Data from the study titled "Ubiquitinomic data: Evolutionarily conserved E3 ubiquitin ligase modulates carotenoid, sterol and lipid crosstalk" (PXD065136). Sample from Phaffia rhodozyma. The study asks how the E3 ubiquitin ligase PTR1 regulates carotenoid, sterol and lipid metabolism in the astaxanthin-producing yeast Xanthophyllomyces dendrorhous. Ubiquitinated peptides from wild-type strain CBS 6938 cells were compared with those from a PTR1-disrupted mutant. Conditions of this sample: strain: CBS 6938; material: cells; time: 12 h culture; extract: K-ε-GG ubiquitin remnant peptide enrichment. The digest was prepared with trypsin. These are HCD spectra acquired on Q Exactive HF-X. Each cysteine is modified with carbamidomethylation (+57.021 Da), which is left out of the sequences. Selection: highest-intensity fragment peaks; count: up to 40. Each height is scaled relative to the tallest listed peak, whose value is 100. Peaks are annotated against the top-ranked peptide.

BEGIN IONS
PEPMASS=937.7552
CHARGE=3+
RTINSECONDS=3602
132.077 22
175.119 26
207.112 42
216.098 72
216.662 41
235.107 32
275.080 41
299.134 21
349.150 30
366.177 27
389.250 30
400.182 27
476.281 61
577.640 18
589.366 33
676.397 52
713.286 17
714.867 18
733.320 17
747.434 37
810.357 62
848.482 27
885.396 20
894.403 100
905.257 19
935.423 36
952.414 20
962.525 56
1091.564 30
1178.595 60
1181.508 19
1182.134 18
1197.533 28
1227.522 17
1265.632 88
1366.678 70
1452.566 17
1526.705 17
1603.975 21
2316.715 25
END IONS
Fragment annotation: 894.403 = y17++ | 216.098 = b2 | 810.357 = y15++ | 935.423 = y9 | 1197.533 = y23++ | 400.182 = b4-H2O | 299.134 = b3-H2O | 885.396 = y17-H2O++ | 733.320 = y13++ | 1227.522 = y11
Proposed sequence: TNTTGSAYLDPAPGHTYEPYDNAGGNK, probable
Theoretical neutral mass: 2810.2420 Da | Precursor mass error: +0.6 ppm | Cleavages seen: 7 of 26 | Measured neutral mass: 2810.244 Da | Stretches of unproven order: T1-N2, G5-D10, P11-A12, P13-G14, H15-T16, Y17-E18, P19-K27
Likely also present: SFNCTSSENTASLSTLR [z=2] - 175.119 = y1 | 235.107 = b2 | 349.150 = b3 | 389.250 = y3 | 476.281 = y4 | 589.366 = y5 | 676.397 = y6 | 747.434 = y7 | 848.482 = y8 | 962.525 = y9 | 1091.564 = y10 | 1178.595 = y11 | 1265.632 = y12 | 1366.678 = y13 | 1526.705 = y14